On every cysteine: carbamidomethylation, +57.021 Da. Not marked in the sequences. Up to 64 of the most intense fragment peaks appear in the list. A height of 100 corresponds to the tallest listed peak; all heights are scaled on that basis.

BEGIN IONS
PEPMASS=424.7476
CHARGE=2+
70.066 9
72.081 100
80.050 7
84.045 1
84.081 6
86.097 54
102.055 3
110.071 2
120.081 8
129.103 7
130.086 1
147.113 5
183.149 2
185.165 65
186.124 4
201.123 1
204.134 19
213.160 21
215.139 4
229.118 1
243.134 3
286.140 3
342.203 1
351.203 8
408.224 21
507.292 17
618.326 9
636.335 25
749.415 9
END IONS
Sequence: VLEVGFGK
Conf.: 99%
Other possibilities: nothing close
PTMs: none | Explained intensity: 95% | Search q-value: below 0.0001 | From protein: A-type ATP synthase subunit B (atpB, A0A060HSU8) | Organism: Nitrososphaera viennensis | Observed mass: 847.481 Da
Ions assigned:
imm(V)	72.081
imm(E-H2O)	84.045
imm(K-NH3)	84.081
imm(L/I)	86.097
imm(E)	102.055
imm(F)	120.081
y1-H2O	129.103
y1-NH3	130.086
y1	147.113
a2	185.165
y2-H2O	186.124
int EV-CO	201.123
y2	204.134
b2	213.160
int LE-CO	215.139
int EV	229.118
int LE	243.134
int EVG	286.140
b3	342.203
y3	351.203
y4	408.224
y5	507.292
y6-H2O	618.326
y6	636.335
y7	749.415

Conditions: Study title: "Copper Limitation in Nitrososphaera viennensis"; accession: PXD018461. The sample originates from Nitrososphaera viennensis EN76. Enzymatic digestion was performed using trypsin. Acquisition instrument: Q Exactive Plus. Fragment m/z values are singly charged equivalents where a charge could be assigned, and as recorded otherwise.